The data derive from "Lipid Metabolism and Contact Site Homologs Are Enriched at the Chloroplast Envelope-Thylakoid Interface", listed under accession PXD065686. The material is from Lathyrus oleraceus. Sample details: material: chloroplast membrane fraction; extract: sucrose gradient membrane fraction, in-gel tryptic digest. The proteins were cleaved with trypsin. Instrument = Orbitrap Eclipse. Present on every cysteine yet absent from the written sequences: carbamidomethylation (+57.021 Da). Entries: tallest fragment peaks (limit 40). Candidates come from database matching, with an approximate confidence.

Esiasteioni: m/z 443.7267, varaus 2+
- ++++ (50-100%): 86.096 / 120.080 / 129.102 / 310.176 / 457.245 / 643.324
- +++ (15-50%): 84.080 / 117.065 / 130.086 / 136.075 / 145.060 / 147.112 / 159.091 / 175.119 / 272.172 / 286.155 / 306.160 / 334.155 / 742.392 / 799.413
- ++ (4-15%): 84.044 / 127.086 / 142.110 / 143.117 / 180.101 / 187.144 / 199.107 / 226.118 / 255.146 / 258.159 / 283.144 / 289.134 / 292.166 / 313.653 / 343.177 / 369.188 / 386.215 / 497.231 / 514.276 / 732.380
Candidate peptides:
1) SGVWFYK (prob. 0.99)
Modifications: none | Molecular formula: C45H59N9O10 | Share of listed intensity explained: 75% | Bonds covered: 6 of 6 | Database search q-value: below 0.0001 | Source protein: GYF domain-containing protein (KIW84_076767, A0A9D4VXE0) | Protein positions: 270-276 | Taxon: Pisum sativum | Order not shown by the fragments: none
Interpreted peaks: K-NH3 immonium = 84.080, a2 = 117.065, F immonium = 120.080, y1-H2O = 129.102, y1-NH3 = 130.086, Y immonium = 136.075, b2 = 145.060, y1 = 147.112, W immonium = 159.091, b3-H2O = 226.118, int(VW-CO) = 258.159, int(VW) = 286.155, y2-H2O = 292.166, int(WF-CO) = 306.160, y2 = 310.176, y4-NH3^2+ = 313.653, int(WF) = 334.155, int(GVW) = 343.177, y3 = 457.245, y4 = 643.324, y5 = 742.392, y6 = 799.413